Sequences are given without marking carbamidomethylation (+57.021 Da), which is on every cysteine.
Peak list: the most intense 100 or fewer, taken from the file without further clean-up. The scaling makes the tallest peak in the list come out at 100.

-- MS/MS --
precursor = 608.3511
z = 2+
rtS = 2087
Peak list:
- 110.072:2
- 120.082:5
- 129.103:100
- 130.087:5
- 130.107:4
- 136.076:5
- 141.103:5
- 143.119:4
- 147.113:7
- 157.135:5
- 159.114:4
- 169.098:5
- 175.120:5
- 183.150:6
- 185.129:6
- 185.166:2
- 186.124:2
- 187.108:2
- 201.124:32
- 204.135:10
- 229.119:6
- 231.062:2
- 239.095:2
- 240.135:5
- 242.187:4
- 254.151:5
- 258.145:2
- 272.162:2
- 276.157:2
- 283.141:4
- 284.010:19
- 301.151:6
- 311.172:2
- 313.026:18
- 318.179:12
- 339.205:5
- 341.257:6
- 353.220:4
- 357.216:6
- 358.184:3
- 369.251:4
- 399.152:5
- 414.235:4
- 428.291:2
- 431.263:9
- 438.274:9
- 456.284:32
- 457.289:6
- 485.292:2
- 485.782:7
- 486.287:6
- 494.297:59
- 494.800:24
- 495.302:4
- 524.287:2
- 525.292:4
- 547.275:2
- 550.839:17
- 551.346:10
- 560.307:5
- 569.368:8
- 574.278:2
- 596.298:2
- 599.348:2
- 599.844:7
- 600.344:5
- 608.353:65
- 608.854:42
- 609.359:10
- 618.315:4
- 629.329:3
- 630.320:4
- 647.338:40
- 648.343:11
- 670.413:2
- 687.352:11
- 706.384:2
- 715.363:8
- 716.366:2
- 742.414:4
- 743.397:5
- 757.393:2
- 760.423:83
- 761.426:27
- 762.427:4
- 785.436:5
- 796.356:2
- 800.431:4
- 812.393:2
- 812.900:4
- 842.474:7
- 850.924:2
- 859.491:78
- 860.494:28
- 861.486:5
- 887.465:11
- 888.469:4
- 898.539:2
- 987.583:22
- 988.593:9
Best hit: LN[+0.9840]KVISELNGK - highly likely
PTMs: deamidation on N2
Molecular formula: C53H94N14O18
Calculated monoisotopic mass: 1214.6871 Da
Mass error: +0.5 ppm
Cleavages seen: 9 of 10
Protein: Large ribosomal subunit protein P2 (RPLP2, P05387)
Location: 39-49
Neutral mass: 1214.688 Da
Stretches of unproven order: L1-N2
Peak labels: 129.10 y1-18, 130.09 y1-17, 130.11 y1-18 iso1, 147.11 y1, 186.12 y2-18, 187.11 y2-17, 201.12 a2, 204.14 y2, 229.12 b2, 301.15 y3-17, 318.18 y3, 339.21 b3-18, 341.26 int. KVI, 357.22 b3, 414.24 y4-17, 428.29 a4, 431.26 y4, 438.27 b4-18, 456.28 b4, 457.29 b4 iso1, 485.29 y9-18^2, 485.78 y9-17^2, 486.29 y9-17^2 iso1, 494.30 y9^2, 494.80 y9^2 iso1, 495.30 y9^2 iso2, 560.31 y5, 569.37 b5, 599.35 parent-18^2, 599.84 parent-17^2, 600.34 parent-17^2 iso1, 608.35 parent^2, 608.85 parent^2 iso1, 609.36 parent^2 iso2, 629.33 y6-18, 647.34 y6, 648.34 y6 iso1, 742.41 y7-18, 743.40 y7-17, 760.42 y7, 761.43 y7 iso1, 762.43 y7 iso2, 785.44 b7, 859.49 y8, 860.49 y8 iso1, 987.58 y9, 988.59 y9 iso1

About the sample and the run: Sample origin: Homo sapiens. Peptides were produced with trypsin as the protease. Fragmentation: HCD.